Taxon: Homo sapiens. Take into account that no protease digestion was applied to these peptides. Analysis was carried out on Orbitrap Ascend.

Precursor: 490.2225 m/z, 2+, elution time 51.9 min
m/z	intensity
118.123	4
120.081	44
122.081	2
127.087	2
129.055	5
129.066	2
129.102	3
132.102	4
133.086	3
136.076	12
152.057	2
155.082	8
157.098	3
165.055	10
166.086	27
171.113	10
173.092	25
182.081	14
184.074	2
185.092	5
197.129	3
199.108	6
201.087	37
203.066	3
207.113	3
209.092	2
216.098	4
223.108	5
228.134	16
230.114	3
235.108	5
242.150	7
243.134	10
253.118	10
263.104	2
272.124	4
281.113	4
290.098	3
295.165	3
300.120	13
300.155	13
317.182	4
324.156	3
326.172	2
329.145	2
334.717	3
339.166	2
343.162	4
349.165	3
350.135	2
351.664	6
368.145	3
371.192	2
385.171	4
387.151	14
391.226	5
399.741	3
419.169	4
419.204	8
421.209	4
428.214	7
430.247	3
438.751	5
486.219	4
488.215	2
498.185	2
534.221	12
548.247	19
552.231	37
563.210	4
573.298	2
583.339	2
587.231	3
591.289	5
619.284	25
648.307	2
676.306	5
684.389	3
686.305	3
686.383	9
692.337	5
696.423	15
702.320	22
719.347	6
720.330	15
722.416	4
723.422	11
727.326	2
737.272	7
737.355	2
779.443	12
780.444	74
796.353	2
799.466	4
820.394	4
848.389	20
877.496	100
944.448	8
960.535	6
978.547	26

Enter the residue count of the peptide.
Its length is 9 residues.

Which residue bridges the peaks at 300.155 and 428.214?
The observed gap, 128.059, agrees with the residue mass of glutamine (Q), 128.059.

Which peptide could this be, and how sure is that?
AEVQPSDSF
Probability: 99%

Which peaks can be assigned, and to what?
120.08: imm. F
552.23: y5+
201.09: b2+
166.09: y1+
173.09: a2+
387.15: internal-PSDS
300.16: b3+
300.12: internal-PSD
534.22: y5-H2O+
253.12: y2+
428.21: b4+
235.11: y2-H2O+
290.10: internal-SDS
368.15: y3+
727.33: b7+
350.14: y3-H2O+
796.35: b8-H2O+

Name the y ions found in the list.
y1, y2, y3 and y5.

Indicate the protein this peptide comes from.
NFX1-type zinc finger-containing protein 1 (ZNFX1, Q9P2E3), residues 495 to 503.